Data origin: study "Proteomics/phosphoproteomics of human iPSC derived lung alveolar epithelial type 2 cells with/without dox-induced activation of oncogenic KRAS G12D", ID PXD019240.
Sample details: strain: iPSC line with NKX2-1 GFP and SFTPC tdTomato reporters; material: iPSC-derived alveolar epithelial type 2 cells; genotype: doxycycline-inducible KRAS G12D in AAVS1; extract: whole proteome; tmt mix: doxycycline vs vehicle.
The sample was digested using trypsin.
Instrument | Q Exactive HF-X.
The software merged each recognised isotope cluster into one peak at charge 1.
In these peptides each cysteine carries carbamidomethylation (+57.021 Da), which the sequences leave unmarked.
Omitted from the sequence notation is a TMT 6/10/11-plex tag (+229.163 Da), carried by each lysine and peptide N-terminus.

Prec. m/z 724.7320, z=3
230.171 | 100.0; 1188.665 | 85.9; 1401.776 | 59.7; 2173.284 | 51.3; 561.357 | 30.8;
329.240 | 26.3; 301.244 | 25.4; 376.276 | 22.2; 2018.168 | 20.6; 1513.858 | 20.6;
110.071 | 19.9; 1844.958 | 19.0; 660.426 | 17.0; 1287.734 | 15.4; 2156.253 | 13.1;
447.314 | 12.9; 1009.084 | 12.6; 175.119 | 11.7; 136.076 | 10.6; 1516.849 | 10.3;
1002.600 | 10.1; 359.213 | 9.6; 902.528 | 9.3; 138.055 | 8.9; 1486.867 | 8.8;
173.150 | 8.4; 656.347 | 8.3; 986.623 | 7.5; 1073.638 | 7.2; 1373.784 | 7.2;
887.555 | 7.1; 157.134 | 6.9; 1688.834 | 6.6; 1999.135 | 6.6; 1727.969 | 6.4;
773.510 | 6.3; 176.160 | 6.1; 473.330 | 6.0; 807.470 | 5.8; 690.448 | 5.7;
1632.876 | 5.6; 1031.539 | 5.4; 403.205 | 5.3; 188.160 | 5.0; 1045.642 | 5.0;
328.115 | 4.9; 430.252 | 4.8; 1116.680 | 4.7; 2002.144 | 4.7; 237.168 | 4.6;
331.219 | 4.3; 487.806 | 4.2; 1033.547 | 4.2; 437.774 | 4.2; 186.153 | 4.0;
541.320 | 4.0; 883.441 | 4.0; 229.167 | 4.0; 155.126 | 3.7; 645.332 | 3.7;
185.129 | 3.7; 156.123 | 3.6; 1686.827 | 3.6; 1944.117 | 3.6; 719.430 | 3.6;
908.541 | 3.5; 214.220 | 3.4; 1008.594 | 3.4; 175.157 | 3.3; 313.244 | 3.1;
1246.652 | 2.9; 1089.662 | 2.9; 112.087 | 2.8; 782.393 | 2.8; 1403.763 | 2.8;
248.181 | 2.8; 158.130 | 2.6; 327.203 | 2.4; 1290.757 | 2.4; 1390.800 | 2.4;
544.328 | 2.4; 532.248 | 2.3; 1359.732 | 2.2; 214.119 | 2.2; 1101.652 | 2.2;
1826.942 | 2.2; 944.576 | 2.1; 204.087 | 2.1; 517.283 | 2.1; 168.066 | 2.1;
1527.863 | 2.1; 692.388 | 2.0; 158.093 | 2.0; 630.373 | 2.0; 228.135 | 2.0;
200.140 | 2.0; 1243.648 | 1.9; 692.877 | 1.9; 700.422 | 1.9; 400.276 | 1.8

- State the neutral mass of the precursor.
  That works out to 2171.174 Da: (m/z − 1.00728) × 3.

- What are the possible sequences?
  VPDDIYKTHLENNR (99%)

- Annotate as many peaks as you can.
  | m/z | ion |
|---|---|
| 110.071 | H immonium |
| 112.087 | R-NH3 immonium |
| 136.076 | Y immonium |
| 158.093 | y1-NH3 |
| 175.119 | y1 |
| 230.171 | intact tag |
| 301.244 | a1 |
| 329.240 | b1 |
| 403.205 | y3 |
| 532.248 | y4 |
| 541.320 | b3 |
| 645.332 | y5 |
| 656.347 | b4 |
| 782.393 | y6 |
| 883.441 | y7 |
| 1373.784 | b8-NH3 |
| 1390.800 | b8 |
| 1403.763 | y9 |
| 1516.849 | y10 |
| 1527.863 | b9 |
| 1826.942 | y13-NH3 |

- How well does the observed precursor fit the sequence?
  The error is +0.1 ppm relative to the theoretical m/z of 724.7320.

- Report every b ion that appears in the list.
  b1, b3, b4, b8 and b9.

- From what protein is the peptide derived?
  26S proteasome non-ATPase regulatory subunit 2 (PSMD2, Q13200), residues 344 to 357.